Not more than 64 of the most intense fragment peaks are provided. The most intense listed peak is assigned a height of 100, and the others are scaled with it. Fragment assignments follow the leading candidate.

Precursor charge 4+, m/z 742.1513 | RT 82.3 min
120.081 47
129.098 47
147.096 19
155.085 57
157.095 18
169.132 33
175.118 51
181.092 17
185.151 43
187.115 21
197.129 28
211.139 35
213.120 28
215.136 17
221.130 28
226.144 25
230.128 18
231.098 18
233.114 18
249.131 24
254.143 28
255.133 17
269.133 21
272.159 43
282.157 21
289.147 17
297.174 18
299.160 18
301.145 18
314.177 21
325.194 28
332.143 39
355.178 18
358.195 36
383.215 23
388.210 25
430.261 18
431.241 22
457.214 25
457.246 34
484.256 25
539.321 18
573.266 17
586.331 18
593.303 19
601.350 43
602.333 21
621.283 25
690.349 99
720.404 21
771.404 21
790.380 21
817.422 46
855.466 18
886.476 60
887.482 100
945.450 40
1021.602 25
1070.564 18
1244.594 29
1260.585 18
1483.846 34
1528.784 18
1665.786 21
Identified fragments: 120.081 = imm. F, 175.118 = y1, 690.349 = y6, 771.404 = b14(2+), 855.466 = y17(2+), 886.476 = y8
Peptide call: VIQPVEATDRFSPTTPGVALPVMEAIAR, low, 60%; or something unlisted, low, 40%
Measured neutral mass: 2964.576 Da

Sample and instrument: Biological source: Corynebacterium glutamicum ATCC 13032. The sample: strain: ATCC 13032; genotype: wild type; material: cells; medium: glucose minimal medium; time: late exponential phase; treatment: regular iron; dose: 36 µM iron. The protease used was trypsin. Acquisition was done on TripleTOF 6600.